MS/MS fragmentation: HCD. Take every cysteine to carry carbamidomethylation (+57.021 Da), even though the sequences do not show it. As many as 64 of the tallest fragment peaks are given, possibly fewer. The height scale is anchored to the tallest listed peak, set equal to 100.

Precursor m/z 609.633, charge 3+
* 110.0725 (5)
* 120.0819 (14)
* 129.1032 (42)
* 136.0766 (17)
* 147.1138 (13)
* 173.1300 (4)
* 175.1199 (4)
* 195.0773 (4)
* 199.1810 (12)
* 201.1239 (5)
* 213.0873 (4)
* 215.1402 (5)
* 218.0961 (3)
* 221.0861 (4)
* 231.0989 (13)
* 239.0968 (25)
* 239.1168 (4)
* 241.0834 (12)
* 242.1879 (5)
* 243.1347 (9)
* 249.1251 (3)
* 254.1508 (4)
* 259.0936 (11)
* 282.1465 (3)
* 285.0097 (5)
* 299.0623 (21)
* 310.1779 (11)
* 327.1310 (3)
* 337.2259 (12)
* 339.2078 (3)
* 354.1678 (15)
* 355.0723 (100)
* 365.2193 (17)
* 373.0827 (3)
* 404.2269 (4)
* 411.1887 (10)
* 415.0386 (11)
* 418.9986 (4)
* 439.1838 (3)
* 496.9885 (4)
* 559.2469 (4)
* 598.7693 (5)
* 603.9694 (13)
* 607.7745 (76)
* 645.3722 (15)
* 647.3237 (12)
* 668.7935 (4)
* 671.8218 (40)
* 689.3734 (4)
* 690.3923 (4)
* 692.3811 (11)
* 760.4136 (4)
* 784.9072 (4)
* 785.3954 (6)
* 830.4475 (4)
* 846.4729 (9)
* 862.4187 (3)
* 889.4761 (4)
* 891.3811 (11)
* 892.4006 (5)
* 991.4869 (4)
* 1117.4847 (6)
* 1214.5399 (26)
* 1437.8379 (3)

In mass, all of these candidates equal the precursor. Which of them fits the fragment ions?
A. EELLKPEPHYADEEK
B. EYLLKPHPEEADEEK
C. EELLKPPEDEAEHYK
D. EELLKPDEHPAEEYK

The answer is C.

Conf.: very high
Peaks accounted for:
mz,ion
110.0725,immonium H
129.1032,y1-H2O+
136.0766,immonium Y
147.1138,y1+
231.0989,a2+
241.0834,b2-H2O+
259.0936,b2+
310.1779,y2+
354.1678,b3-H2O+
439.1838,internal PPED
559.2469,y9++
598.7693,y10-H2O++
607.7745,y10++
647.3237,y5+
671.8218,y11++
784.9072,y13++
891.3811,y7+
1117.4847,y9+
1214.5399,y10+